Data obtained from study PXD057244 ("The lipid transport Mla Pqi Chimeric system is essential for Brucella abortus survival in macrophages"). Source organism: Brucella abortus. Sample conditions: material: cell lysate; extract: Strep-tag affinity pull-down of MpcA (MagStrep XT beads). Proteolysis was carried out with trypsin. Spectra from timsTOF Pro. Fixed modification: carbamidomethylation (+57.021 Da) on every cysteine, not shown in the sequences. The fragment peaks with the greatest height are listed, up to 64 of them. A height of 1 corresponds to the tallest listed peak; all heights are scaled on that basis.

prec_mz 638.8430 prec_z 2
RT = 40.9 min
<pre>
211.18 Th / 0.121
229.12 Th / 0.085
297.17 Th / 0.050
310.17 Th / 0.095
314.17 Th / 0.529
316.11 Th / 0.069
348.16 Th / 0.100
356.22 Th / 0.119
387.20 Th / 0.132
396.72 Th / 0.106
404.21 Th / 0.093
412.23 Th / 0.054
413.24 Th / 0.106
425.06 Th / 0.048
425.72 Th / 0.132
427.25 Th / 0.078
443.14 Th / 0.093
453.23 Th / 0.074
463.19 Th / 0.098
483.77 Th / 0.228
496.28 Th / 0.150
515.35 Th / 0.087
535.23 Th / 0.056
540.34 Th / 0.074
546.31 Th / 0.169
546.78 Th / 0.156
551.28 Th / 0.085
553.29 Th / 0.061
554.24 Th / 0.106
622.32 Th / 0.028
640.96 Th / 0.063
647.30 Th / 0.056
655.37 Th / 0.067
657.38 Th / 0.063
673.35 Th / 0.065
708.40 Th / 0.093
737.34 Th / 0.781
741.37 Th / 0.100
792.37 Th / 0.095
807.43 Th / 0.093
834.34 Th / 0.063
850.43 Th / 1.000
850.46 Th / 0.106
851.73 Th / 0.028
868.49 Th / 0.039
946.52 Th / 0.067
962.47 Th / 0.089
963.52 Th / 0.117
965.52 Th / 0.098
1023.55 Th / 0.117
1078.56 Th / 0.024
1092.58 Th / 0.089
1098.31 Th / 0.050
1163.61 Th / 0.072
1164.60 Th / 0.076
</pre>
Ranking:
#1 LAEIIDAFEAGK | 99%
Elemental formula: C58H93N13O19 | Cleavages seen: 8 of 11 | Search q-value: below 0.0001 | Taxon: Brucella abortus | Measured neutral mass: 1275.671 Da | Order not fixed by the main ion series: E9-K12
Ion assignments:
<pre>
211.18 Th / 0.121 = unknown
229.12 Th / 0.085 = unknown
297.17 Th / 0.050 = unknown
310.17 Th / 0.095 = unknown
314.17 Th / 0.529 = b3
316.11 Th / 0.069 = unknown
348.16 Th / 0.100 = unknown
356.22 Th / 0.119 = unknown
387.20 Th / 0.132 = unknown
396.72 Th / 0.106 = unknown
404.21 Th / 0.093 = y4
412.23 Th / 0.054 = unknown
413.24 Th / 0.106 = internal-IIDA
425.06 Th / 0.048 = unknown
425.72 Th / 0.132 = y8^2
427.25 Th / 0.078 = b4
443.14 Th / 0.093 = unknown
453.23 Th / 0.074 = unknown
463.19 Th / 0.098 = unknown
483.77 Th / 0.228 = unknown
496.28 Th / 0.150 = unknown
515.35 Th / 0.087 = unknown
535.23 Th / 0.056 = unknown
540.34 Th / 0.074 = b5
546.31 Th / 0.169 = unknown
546.78 Th / 0.156 = y10^2
551.28 Th / 0.085 = y5
553.29 Th / 0.061 = unknown
554.24 Th / 0.106 = unknown
622.32 Th / 0.028 = y6
640.96 Th / 0.063 = unknown
647.30 Th / 0.056 = unknown
655.37 Th / 0.067 = b6
657.38 Th / 0.063 = unknown
673.35 Th / 0.065 = unknown
708.40 Th / 0.093 = b7-H2O
737.34 Th / 0.781 = y7
741.37 Th / 0.100 = unknown
792.37 Th / 0.095 = unknown
807.43 Th / 0.093 = unknown
834.34 Th / 0.063 = unknown
850.43 Th / 1.000 = y8
850.46 Th / 0.106 = unknown
851.73 Th / 0.028 = unknown
868.49 Th / 0.039 = unknown
946.52 Th / 0.067 = unknown
962.47 Th / 0.089 = unknown
963.52 Th / 0.117 = y9
965.52 Th / 0.098 = unknown
1023.55 Th / 0.117 = unknown
1078.56 Th / 0.024 = unknown
1092.58 Th / 0.089 = unknown
1098.31 Th / 0.050 = unknown
1163.61 Th / 0.072 = y11
1164.60 Th / 0.076 = unknown
</pre>